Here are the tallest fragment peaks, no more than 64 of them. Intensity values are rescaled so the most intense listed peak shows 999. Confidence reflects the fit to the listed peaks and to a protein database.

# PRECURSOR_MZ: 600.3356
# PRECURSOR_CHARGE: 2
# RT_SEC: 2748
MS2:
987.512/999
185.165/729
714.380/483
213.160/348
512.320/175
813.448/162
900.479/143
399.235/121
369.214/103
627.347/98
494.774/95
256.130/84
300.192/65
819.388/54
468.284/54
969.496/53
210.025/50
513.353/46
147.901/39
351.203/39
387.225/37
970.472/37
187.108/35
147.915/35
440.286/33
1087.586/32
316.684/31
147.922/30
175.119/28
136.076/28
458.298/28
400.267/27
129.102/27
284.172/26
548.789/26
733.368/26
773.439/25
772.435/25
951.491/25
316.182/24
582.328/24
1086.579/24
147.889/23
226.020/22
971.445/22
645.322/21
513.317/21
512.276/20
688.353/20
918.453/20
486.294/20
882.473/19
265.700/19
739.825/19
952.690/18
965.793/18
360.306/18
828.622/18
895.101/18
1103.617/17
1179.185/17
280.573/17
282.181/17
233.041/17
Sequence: unknown
Neutral mass: 1198.657 Da

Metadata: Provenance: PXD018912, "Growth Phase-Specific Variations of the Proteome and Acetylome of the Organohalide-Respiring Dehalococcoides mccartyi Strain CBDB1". The sample was obtained from Dehalococcoides mccartyi CBDB1. Urea lysis with freeze/thaw and sonication, DTT/IAA, trypsin digestion, C18 desalting; acetyl-lysine peptides enriched with PTMScan antibody beads; nanoLC C18 100 min gradient, Orbitrap Fusion or Q Exactive HF, HCD data-dependent acquisition. The sample: strain: CBDB1; material: cells; medium: carbonate-buffered synthetic medium with acetate, hydrogen and 1,2,3-trichlorobenzene. The sample was digested using trypsin.